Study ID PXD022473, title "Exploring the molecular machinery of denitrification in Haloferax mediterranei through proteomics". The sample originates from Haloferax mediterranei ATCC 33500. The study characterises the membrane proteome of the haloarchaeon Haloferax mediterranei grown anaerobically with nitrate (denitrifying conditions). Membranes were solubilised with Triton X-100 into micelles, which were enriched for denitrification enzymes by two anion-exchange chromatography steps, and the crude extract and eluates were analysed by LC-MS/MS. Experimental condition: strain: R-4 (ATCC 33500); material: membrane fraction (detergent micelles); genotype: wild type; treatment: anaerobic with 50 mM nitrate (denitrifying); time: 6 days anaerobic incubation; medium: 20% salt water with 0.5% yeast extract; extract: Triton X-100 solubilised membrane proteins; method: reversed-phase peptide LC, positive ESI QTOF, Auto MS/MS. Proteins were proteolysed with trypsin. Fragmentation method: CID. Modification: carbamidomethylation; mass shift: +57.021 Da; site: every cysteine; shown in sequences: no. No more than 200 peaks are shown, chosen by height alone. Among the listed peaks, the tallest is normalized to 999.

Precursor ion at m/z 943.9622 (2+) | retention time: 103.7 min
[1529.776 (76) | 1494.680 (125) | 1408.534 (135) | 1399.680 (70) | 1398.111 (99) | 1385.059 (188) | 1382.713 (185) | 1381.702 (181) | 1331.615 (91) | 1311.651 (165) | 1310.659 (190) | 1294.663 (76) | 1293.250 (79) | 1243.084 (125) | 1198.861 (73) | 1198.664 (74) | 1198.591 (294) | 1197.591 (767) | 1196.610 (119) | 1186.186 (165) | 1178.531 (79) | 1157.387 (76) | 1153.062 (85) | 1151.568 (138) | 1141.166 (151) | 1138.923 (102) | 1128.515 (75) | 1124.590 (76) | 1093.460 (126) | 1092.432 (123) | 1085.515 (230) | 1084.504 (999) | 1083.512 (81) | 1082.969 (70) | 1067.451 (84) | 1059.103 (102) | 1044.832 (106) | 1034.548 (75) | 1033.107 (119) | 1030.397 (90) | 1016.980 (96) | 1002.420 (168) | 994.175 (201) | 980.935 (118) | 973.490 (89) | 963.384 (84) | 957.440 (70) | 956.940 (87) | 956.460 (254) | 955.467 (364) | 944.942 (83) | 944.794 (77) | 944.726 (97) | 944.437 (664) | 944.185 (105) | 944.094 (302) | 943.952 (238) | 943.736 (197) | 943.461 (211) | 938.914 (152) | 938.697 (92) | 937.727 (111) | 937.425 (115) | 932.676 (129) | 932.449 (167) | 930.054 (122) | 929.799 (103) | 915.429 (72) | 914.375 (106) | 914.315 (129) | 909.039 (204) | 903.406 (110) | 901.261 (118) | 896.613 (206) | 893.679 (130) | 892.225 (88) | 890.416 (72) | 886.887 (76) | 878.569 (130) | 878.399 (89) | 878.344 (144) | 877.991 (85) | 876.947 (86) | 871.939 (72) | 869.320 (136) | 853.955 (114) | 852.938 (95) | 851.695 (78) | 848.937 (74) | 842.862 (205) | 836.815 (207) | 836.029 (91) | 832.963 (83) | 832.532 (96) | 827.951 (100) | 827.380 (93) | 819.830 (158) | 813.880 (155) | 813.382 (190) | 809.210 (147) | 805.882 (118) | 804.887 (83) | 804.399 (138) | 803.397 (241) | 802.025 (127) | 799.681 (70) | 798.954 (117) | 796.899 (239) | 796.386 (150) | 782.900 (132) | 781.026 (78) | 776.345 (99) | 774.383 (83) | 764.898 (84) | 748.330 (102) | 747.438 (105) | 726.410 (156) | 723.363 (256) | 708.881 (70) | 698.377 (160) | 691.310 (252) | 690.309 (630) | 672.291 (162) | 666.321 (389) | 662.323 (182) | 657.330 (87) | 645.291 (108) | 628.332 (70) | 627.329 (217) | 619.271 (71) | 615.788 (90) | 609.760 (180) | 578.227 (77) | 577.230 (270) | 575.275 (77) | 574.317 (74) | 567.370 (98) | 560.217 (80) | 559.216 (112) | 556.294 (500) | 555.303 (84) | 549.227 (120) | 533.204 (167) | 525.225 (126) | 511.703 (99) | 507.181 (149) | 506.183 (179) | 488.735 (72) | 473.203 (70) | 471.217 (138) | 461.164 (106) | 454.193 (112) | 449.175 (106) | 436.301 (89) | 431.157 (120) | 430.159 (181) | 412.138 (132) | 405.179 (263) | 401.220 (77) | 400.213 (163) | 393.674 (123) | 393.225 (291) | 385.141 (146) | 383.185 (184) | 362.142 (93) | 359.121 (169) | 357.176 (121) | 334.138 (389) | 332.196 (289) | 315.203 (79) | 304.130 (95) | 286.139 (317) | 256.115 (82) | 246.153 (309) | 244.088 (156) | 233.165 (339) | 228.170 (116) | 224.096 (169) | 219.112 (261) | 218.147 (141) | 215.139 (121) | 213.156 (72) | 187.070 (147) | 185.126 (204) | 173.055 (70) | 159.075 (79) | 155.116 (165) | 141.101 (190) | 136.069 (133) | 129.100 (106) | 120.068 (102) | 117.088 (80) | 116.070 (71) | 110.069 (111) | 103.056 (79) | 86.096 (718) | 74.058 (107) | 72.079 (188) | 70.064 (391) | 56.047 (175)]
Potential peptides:
- GDADFALIQ(deam)NDVAYFAR (90%)
PTMs: deamidation on Q9
Theoretical neutral mass: 1885.8846 Da
Error: +13.4 ppm
Intensity explained: 34%
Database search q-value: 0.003
Organism: Haloferax mediterranei
Precursor neutral mass: 1885.910 Da
Order not fixed by the main ion series: N10-V12, A16-R17
Annotated peaks: V immonium (72.08) | L/I immonium (86.10) | b2 (173.06) | b3 (244.09) | y2 (246.15) | int. DVA (286.14) | int. FAL (332.20) | int. ADF (334.14) | int. IQ(deam)N (357.18) | b4 (359.12) | y3 (393.23) | int. ADFA (405.18) | b5 (506.18) | a6 (549.23) | y4 (556.29) | b6-H2O (559.22) | b6-H2O 13C (560.22) | b6 (577.23) | y5 (627.33) | y5 13C (628.33) | b7-H2O (672.29) | b7 (690.31) | b7 13C (691.31) | y13 2+ (764.90) | b8 (803.40) | b8 13C (804.40) | y15-H2O 2+ (848.94) | y16 2+ (915.43) | b9 (932.45) | parent 2+ (943.95) | y8 (955.47) | y9 (1084.50) | y9 13C (1085.52) | y10 (1197.59) | y10 13C (1198.59) | y11 (1310.66) | y11 13C (1311.65) | b13 (1331.62) | y12 (1381.70) | y12 13C (1382.71) | b14 (1494.68)